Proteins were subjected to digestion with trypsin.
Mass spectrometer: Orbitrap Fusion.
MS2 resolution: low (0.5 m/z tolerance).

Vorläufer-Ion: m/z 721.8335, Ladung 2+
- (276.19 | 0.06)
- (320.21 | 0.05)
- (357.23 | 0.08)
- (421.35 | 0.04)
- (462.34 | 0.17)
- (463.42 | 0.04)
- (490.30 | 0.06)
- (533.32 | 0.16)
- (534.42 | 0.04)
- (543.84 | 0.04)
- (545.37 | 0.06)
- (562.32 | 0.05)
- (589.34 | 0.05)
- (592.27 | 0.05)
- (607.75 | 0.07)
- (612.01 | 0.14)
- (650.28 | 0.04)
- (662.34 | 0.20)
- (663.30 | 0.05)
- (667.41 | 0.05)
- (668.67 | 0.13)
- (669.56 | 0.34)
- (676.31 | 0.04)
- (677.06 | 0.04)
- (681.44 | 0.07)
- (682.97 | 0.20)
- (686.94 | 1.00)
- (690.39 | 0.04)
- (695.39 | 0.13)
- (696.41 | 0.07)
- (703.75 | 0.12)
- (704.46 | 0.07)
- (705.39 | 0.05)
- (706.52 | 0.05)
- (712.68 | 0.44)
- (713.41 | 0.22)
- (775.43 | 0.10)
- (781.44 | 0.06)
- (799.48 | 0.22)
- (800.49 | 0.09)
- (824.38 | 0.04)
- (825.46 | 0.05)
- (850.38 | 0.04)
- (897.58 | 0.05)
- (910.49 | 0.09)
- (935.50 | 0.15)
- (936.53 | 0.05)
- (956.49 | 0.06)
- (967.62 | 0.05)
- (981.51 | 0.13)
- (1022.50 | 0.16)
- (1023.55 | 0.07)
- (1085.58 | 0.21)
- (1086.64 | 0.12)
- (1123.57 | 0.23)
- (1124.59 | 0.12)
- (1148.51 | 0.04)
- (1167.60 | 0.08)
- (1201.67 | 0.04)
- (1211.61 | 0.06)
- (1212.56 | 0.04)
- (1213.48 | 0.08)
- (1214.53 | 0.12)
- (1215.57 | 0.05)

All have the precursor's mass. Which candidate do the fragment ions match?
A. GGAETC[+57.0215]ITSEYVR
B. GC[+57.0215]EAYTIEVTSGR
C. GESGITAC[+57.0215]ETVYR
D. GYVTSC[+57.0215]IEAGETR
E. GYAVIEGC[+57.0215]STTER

Best fit: D
Matched b and y ions by option: 0 for A, 3 for B, 2 for C, 17 for D and 3 for E.

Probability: 99%
Explained peaks: 276.19 y2, 462.34 y4, 533.32 y5, 662.34 y6, 775.43 y7, 935.50 y8, 1022.50 y9, 1123.57 y10, 562.32 y10++, 612.01 y11++, 320.21 b3, 421.35 b4, 781.44 b7, 910.49 b8, 981.51 b9, 1167.60 b11, 490.30 b5-H2O, 650.28 b6-H2O, 712.68 precursor-H2O++, 463.42 y4 isotope, 534.42 y5 isotope, 663.30 y6 isotope, 936.53 y8 isotope, 1023.55 y9 isotope, 1124.59 y10 isotope